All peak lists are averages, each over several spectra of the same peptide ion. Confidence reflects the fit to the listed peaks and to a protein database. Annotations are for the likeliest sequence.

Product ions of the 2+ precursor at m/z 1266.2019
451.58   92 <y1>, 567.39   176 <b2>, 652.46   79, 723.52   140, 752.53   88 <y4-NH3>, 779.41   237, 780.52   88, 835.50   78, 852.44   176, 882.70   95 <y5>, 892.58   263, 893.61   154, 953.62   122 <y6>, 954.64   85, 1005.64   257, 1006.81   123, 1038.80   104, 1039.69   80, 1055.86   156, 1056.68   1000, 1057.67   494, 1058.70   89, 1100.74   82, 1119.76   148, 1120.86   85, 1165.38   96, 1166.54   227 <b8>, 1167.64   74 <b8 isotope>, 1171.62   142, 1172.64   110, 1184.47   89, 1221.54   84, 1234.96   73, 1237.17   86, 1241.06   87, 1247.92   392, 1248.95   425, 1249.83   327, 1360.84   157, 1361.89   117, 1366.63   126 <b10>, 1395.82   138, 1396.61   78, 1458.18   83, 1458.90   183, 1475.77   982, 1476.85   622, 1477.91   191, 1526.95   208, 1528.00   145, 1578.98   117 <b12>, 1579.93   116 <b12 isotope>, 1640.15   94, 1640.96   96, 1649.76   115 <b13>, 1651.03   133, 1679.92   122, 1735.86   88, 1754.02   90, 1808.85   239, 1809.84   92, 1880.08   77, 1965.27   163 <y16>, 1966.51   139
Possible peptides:
- (itraq8)-FDGNSELVAELVALNGFK(itraq8) (90%)
PTMs: an iTRAQ 8-plex tag on the N-terminus and an iTRAQ 8-plex tag on K18; Share of listed intensity explained: 13%; Bond coverage: 6 of 17; Source protein: Rhodanese-like domain-containing protein 4, chloroplastic (STR4, Q9M158); Stretches of unproven order: F1-D2, G3-V8, A9-E10, L11-V12, L14-F17

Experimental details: This one is from Arabidopsis thaliana. Precursors were fragmented using CID. Expect fragment mass errors of up to 0.5 m/z.